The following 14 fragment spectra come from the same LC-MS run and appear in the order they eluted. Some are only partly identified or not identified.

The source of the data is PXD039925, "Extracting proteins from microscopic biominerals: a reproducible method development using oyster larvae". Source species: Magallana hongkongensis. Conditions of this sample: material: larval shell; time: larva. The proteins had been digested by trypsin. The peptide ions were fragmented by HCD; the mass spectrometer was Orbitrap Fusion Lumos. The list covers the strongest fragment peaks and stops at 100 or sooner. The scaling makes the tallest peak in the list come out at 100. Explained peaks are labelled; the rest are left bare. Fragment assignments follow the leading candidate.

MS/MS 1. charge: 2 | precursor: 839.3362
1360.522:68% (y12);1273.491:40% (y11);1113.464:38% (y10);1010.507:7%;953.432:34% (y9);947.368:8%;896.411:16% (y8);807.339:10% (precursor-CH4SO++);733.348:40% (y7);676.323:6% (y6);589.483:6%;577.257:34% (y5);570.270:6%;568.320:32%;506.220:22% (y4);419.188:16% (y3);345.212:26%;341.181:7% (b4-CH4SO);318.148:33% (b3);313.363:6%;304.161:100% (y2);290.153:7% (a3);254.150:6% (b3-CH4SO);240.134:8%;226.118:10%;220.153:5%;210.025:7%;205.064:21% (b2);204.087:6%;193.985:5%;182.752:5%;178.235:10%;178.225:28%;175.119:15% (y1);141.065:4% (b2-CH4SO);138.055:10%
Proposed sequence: M(+15.99)GLSC(+57.02)C(+57.02)GYGVASN(+0.98)ER (firm)
Matched intensity: 74%; Observed mass: 1676.658 Da; Order not fixed by the main ion series: M1-G2

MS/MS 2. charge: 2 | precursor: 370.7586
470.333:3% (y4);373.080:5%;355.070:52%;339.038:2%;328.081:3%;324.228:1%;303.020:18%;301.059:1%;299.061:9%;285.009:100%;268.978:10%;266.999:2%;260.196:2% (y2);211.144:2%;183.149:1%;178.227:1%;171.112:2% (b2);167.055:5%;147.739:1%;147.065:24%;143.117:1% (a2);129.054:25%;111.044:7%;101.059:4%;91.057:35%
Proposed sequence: VAVPIIK selected as M+1 (speculative)
Observed mass: 739.503 Da (M+1 peak)

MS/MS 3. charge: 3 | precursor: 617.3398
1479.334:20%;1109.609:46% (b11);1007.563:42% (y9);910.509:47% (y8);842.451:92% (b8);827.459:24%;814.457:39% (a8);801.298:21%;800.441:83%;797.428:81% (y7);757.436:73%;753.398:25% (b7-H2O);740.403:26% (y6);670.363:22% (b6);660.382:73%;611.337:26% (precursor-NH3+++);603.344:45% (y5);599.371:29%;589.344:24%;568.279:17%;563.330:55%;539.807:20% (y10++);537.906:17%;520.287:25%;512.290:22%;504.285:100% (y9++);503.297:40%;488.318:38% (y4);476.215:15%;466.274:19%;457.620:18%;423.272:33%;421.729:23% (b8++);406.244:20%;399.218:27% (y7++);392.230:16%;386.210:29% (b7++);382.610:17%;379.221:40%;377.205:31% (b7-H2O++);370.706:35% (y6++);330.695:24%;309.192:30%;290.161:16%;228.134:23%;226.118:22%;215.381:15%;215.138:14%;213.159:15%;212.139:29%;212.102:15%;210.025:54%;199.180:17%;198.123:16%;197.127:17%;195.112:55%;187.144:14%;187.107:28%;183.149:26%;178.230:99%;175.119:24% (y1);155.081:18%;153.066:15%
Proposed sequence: YPRPGVTAPLGHDLLSR selected as M+1 (firm)
Matched intensity: 39%; Observed mass: 1848.998 Da (M+1 peak); Order not fixed by the main ion series: Y1-V6, L14-S16

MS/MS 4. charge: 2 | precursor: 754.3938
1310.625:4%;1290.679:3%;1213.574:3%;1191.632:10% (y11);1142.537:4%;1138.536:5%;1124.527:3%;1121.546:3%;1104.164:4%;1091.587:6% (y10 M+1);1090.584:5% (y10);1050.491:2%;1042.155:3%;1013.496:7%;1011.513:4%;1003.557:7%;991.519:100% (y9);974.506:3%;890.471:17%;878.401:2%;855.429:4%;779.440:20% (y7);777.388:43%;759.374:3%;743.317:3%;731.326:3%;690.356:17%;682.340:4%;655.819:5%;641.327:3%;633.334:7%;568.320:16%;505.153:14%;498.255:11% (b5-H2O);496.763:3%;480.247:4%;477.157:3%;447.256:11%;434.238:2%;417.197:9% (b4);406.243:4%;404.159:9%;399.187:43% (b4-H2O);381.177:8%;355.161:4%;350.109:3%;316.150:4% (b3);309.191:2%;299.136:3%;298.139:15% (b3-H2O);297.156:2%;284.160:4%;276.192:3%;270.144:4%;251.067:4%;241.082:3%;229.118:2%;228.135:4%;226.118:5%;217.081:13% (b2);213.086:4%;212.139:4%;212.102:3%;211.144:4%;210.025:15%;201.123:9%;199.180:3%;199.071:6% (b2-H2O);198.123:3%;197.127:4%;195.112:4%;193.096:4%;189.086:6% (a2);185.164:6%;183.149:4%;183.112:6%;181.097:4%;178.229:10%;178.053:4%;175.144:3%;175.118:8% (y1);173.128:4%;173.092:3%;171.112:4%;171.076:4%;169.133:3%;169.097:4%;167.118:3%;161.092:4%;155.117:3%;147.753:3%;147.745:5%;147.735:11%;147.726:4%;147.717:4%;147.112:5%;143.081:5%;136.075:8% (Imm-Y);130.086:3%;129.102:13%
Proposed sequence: DTVTVPDGGYTIIR selected as M+1 (good)
Matched intensity: 36%; Observed mass: 1506.773 Da (M+1 peak); Order not fixed by the main ion series: D1-T2, P6-D7, G8-I13

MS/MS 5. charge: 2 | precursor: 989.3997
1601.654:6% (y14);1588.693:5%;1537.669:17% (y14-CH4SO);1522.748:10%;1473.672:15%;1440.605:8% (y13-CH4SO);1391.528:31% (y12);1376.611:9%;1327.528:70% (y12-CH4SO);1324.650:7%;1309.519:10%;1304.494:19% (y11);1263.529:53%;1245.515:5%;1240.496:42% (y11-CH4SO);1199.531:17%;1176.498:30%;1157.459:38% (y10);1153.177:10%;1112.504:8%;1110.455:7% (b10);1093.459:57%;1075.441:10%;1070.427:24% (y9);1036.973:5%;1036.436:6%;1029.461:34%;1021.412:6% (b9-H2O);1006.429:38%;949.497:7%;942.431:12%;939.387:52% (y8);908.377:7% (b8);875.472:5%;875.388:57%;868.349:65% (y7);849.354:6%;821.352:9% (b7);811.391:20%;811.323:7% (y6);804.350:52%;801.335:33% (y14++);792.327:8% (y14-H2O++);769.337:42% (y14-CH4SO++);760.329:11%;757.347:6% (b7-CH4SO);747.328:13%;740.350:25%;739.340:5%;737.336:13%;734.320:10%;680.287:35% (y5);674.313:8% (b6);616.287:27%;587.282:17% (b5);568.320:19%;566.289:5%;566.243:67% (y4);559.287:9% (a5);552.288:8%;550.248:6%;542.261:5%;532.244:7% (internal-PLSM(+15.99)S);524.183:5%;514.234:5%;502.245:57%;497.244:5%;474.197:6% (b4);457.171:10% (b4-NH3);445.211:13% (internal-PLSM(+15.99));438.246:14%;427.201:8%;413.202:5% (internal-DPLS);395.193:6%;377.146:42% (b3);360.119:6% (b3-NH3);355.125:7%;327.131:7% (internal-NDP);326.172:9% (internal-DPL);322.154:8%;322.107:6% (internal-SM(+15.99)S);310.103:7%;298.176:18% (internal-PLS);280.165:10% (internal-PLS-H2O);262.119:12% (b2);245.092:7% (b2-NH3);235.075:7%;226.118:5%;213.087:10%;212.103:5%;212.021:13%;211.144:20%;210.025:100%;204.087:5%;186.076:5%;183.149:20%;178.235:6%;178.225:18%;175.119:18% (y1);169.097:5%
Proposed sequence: FNDPLSM(+15.99)SMAGMNPMM(+31.99)R (tentative); FNDPLSM(+15.99)SMAGMNPM(+31.99)MR (tentative)
These differ only in where the modification sits.
Observed mass: 1976.785 Da

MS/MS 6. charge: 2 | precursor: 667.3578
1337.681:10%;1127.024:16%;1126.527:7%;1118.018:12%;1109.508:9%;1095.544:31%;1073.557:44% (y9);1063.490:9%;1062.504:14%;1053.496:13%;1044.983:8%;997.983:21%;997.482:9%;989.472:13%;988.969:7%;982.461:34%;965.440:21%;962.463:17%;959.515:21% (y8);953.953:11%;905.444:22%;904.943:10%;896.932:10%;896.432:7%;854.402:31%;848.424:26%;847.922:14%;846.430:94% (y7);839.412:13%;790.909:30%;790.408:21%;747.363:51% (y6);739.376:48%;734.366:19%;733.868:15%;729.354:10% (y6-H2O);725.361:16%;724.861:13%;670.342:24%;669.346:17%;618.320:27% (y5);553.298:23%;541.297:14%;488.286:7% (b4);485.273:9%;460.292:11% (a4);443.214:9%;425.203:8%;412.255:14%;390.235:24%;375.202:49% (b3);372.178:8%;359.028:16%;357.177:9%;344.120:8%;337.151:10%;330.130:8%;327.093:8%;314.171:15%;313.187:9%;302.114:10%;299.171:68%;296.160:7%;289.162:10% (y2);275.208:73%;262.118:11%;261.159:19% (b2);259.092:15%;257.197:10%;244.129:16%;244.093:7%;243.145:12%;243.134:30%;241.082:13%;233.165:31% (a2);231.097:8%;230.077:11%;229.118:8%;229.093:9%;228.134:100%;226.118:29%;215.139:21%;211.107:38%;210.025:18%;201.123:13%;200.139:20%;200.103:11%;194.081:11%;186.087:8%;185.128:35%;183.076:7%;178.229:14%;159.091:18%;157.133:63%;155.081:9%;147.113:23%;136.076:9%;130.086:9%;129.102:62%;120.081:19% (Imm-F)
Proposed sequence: LFNIVESIENR (firm)
Matched intensity: 20%; Observed mass: 1332.701 Da; Cleavage: one end was not made by the enzyme; Order not fixed by the main ion series: L1-F2, S7-E9, N10-R11

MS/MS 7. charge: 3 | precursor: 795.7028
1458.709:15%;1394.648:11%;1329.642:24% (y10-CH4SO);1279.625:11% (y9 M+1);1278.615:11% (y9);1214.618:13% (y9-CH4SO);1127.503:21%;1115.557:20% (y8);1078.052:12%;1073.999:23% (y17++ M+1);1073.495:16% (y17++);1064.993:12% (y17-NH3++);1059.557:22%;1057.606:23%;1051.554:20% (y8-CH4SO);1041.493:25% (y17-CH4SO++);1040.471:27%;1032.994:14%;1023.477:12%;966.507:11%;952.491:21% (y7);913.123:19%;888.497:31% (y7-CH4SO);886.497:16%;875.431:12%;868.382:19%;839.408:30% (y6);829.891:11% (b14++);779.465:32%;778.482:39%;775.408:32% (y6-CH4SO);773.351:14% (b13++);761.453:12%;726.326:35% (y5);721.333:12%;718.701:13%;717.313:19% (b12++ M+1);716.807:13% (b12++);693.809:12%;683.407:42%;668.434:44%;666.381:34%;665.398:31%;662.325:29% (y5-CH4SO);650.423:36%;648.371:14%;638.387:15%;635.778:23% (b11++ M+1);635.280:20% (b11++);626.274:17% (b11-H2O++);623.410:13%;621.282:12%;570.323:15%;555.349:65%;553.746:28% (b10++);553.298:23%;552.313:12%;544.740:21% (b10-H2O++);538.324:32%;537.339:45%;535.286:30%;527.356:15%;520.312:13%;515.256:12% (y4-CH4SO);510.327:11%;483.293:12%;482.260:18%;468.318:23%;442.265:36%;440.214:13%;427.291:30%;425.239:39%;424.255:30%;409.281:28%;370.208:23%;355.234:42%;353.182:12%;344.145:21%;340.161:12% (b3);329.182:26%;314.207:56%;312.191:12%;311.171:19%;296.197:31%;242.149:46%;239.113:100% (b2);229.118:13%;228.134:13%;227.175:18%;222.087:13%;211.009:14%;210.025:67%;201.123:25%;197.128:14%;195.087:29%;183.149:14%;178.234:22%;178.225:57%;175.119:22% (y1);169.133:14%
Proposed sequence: THTGEVTHQDYYLLFQEM(+15.99)R selected as M+1 (good)
Matched intensity: 28%; Observed mass: 2384.087 Da (M+1 peak); Order not fixed by the main ion series: T1-H2, G4-D10, F15-M18

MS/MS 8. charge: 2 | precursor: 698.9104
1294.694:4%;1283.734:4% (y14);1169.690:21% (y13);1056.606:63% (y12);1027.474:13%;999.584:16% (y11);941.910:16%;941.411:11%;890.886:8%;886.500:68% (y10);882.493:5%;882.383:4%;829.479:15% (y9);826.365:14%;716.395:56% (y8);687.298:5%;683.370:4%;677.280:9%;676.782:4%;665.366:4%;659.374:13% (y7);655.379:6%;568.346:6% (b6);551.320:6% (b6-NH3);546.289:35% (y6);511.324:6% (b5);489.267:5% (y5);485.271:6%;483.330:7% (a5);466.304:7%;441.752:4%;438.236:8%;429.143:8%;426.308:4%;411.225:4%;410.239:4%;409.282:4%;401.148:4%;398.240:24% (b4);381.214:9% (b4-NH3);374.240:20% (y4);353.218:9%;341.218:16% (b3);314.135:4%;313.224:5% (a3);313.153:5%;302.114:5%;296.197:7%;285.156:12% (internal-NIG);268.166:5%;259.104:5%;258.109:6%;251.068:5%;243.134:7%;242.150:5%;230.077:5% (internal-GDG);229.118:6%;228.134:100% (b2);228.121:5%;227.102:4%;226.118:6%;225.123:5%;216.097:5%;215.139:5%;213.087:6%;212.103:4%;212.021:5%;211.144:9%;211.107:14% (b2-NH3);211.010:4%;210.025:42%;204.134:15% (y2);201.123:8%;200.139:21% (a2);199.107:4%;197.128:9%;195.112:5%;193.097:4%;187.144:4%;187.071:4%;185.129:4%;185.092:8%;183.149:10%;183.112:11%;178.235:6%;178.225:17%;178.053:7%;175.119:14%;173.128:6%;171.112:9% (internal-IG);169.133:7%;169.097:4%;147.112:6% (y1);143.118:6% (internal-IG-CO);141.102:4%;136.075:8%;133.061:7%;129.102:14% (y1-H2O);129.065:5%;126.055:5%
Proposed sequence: INIGLGLGIGDGIGK (firm)
Matched intensity: 55%; Observed mass: 1395.806 Da; Cleavage: one end was not made by the enzyme; Order not fixed by the main ion series: G12-I13

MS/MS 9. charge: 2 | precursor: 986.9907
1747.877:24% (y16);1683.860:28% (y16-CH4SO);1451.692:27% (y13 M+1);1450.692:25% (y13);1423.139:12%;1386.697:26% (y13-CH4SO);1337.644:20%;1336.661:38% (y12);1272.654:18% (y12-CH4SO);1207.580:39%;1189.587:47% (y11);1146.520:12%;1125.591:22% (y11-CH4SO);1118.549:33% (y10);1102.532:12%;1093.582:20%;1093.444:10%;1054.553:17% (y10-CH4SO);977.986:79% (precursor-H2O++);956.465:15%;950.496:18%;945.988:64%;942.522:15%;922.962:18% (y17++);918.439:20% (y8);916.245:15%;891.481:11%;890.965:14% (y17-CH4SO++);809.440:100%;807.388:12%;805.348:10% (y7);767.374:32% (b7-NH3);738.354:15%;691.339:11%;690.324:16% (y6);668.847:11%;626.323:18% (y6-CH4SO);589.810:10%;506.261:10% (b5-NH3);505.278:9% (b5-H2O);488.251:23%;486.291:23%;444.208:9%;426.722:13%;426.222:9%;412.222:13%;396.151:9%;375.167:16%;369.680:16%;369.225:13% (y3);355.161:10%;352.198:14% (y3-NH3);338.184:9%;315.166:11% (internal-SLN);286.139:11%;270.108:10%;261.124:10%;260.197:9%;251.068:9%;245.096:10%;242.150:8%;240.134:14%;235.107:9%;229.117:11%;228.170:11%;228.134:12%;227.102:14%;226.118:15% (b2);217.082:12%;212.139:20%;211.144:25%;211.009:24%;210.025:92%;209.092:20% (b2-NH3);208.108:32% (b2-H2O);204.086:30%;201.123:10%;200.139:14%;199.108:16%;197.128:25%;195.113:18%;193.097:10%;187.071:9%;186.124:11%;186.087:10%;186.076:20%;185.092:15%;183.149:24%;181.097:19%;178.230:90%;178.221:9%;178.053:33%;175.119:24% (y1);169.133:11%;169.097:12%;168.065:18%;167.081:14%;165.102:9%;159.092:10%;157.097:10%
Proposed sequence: QPPSLNFASLLDSM(+15.99)SPPR (firm)
Matched intensity: 33%; Observed mass: 1971.967 Da; Cleavage: one end was not made by the enzyme; Order not fixed by the main ion series: P3-L5, S9-L10, S13-S15

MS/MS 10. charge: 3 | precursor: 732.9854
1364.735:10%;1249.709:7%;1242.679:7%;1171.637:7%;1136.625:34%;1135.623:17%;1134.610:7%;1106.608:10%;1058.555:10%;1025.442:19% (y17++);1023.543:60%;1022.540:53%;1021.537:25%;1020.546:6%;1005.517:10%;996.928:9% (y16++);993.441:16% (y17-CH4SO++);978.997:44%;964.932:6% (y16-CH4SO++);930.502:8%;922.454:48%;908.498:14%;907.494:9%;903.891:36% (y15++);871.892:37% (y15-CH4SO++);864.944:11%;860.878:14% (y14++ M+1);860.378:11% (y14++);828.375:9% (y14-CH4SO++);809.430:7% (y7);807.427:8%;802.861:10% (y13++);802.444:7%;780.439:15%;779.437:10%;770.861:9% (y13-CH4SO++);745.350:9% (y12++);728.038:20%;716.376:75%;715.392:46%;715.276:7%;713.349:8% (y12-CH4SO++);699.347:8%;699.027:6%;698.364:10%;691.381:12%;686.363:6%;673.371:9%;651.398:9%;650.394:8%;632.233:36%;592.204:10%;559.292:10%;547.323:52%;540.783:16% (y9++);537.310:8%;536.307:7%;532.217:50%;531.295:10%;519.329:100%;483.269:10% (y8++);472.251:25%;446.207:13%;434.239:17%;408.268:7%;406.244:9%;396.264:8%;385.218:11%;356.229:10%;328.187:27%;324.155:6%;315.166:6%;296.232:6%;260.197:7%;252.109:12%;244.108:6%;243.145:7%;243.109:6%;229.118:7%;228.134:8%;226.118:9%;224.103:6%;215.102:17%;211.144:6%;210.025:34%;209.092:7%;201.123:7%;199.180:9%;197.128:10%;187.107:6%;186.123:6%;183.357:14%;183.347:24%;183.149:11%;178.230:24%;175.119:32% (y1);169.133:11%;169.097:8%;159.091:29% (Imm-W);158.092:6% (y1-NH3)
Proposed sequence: FGWSDDM(+15.99)FDDRPFGFVSR (tentative)
Observed mass: 2195.934 Da

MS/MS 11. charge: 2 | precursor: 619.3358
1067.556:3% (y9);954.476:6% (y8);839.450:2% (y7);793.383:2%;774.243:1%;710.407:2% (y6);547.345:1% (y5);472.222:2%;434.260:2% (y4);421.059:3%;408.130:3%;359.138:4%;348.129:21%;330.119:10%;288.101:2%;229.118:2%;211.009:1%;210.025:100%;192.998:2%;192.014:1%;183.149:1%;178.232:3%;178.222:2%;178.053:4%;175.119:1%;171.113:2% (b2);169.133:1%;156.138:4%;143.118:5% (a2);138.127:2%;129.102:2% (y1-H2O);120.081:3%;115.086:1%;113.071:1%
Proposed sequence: GIIDEYLSSLK (good)
Matched intensity: 13%; Observed mass: 1236.657 Da; Cleavage: one end was not made by the enzyme; Order not fixed by the main ion series: G1-I2, S8-K11

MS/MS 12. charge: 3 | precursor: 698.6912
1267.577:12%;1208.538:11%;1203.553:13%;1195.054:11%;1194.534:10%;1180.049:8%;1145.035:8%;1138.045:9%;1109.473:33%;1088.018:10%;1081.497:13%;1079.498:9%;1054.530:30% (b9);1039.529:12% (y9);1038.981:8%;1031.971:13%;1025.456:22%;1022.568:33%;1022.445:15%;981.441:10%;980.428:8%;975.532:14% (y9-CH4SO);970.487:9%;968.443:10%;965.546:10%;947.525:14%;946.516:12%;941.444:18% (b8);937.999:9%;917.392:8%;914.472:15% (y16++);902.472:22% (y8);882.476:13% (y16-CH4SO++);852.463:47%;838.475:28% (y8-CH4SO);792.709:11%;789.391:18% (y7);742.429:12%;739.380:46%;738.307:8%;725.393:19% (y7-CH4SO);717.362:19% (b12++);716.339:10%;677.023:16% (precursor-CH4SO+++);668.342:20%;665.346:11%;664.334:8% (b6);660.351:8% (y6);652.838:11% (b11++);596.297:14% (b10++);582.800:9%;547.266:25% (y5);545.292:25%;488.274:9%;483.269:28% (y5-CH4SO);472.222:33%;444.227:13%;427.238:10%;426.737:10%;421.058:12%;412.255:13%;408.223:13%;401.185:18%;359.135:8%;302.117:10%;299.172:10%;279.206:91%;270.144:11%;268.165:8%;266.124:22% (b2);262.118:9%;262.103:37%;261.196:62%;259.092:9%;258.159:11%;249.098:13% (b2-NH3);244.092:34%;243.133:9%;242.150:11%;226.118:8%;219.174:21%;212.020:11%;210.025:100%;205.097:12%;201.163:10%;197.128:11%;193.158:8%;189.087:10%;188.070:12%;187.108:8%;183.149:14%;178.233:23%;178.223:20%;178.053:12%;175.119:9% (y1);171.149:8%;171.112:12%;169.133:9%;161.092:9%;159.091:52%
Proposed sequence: HQGIDIYNLHLEIPAGM(+15.99)R selected as M+1 (good)
Matched intensity: 21%; Observed mass: 2093.052 Da (M+1 peak); Order not fixed by the main ion series: H1-Q2, G3-I6, Y7-N8, P14-M17

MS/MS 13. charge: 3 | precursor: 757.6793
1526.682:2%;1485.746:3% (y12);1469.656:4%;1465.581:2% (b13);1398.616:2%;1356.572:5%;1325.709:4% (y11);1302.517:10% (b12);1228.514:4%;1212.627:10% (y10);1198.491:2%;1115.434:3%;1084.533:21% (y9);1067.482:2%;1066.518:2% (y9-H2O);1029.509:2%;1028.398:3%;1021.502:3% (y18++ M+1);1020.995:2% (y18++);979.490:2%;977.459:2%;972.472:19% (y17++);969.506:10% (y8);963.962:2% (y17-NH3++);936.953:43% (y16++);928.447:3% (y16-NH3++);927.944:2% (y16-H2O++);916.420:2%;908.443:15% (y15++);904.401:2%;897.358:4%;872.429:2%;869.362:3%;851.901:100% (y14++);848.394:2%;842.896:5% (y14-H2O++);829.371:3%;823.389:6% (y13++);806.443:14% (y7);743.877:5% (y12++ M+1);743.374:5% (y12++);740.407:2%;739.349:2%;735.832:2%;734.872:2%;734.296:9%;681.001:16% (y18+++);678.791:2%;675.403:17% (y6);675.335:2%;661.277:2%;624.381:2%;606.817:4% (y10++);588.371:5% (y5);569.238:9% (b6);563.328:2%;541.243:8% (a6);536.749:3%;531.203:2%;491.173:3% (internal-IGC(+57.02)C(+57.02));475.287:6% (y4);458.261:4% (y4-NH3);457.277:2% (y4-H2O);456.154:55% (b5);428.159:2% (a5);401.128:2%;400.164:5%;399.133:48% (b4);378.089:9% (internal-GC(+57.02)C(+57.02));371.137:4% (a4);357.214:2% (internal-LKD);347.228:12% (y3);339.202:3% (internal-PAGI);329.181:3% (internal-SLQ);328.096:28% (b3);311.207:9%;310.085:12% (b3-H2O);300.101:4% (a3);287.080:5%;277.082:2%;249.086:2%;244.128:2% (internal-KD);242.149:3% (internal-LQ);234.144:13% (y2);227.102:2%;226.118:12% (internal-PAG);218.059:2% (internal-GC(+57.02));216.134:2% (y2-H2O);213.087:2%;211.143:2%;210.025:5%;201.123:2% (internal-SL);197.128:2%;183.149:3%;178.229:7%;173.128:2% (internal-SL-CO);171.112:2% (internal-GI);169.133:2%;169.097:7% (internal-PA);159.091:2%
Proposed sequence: C(+39.99)SPAGIGC(+57.02)C(+57.02)LKDYMSLQLSK (fair)
Observed mass: 2270.016 Da

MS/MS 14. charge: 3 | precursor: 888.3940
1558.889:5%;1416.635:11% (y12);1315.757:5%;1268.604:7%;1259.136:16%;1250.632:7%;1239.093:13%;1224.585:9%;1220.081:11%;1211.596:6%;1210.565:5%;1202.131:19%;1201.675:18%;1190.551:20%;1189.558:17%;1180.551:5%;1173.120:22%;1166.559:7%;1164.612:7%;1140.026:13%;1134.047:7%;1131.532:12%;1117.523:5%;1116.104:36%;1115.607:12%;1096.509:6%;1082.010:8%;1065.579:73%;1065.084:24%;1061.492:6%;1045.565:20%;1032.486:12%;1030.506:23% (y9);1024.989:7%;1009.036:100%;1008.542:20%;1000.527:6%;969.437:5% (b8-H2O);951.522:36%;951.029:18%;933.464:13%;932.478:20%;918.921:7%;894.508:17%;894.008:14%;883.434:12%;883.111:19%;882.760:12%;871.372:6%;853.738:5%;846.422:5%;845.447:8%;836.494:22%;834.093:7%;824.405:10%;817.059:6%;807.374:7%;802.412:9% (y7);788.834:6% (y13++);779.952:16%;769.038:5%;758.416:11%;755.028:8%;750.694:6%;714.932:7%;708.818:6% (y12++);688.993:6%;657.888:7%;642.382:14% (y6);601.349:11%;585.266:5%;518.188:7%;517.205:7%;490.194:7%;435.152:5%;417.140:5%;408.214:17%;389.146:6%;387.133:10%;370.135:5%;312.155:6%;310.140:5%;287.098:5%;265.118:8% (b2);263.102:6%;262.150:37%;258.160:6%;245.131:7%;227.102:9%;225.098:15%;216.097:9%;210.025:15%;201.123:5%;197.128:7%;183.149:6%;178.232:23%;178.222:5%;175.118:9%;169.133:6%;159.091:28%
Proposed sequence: TYTPETFFVC(+57.02)PEC(+57.02)PMC(+57.02)PGDILK selected as M+1 (good)
Matched intensity: 7%; Observed mass: 2662.160 Da (M+1 peak); Order not fixed by the main ion series: T1-Y2, T3-V9, P11-C13, P14-M15, P17-K22